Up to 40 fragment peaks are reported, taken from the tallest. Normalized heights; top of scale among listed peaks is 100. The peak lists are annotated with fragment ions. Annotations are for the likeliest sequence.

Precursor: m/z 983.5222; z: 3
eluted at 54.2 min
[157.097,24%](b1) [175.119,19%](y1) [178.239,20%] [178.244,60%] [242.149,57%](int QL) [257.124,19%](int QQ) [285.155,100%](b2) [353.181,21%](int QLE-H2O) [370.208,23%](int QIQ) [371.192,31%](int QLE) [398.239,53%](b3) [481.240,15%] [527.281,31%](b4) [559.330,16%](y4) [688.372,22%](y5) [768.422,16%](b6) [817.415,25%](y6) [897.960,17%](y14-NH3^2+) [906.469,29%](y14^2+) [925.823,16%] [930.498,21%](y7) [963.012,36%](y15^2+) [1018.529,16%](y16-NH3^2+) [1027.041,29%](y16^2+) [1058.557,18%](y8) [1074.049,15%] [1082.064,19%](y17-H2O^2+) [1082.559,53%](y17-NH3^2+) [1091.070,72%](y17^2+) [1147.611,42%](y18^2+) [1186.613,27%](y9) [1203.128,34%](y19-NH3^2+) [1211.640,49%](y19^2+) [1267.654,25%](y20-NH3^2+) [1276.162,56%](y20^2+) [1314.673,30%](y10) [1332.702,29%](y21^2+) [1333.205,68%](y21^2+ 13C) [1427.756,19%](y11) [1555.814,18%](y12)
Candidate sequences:
* [Carbamyl]-LQLEQIQQLQQQLQQQLEEQKQR, very likely, 85%
Theoretical neutral mass: 2947.5475 Da | Bonds covered: 19 of 22 | Source protein: Protein bassoon (BSN, Q9UPA5) | Residues: 2450-2472 | Protein's organism: Homo sapiens | Order not shown by the fragments: Q20-Q22

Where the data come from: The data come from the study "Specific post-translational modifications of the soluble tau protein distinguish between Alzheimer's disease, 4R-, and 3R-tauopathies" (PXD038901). Sampled organism(s): Homo sapiens. Recorded for this sample: material: post mortem brain cortex. Peptides were generated by digestion with trypsin. Setup: Orbitrap Fusion Lumos, HCD.